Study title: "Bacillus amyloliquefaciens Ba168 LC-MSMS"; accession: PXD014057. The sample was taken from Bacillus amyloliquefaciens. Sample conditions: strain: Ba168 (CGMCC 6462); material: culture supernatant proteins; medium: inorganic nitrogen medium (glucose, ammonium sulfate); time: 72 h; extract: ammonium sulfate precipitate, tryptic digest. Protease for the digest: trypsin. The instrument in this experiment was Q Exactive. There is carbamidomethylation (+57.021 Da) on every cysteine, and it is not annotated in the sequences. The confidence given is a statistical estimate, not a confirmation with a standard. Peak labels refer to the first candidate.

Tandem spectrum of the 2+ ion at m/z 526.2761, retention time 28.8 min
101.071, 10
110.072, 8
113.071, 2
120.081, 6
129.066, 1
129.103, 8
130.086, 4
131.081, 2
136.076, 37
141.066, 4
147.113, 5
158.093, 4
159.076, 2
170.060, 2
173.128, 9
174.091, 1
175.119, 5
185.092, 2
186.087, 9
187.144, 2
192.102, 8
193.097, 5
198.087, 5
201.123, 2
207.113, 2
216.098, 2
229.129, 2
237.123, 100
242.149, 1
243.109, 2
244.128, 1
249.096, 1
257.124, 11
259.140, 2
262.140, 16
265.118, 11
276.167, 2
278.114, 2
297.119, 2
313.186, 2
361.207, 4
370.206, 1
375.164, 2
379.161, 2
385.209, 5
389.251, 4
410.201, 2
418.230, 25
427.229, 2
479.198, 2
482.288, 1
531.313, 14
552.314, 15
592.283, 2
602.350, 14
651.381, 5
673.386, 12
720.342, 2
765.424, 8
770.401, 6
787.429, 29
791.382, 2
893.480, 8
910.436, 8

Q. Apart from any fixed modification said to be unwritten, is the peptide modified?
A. None to report.

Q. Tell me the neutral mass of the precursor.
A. 1050.538 Da; that is (m/z − 1.00728) times 2.

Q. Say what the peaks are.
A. y1 147.113, y2 262.140, y3 361.207, y4 418.230, y5 531.313, y6 602.350, y7 673.386, y8 787.429, b2 265.118, b3 379.161, y1-H2O 129.103, y1-NH3 130.086, y2-H2O 244.128, y8-NH3 770.401, y8-H2O++ 385.209, a2 237.123, NA-CO internal 158.093, NA internal 186.087, AIG internal 242.149, NAA internal 257.124, YN internal 278.114, AAIG internal 313.186, NAAI internal 370.206, Imm-Y 136.076

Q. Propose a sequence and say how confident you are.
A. TYNAAIGVDK
How sure: secure, 99%
Other candidates: nothing close

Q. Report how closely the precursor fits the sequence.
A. That is an error of +2.9 ppm, since the calculated m/z is 526.2746.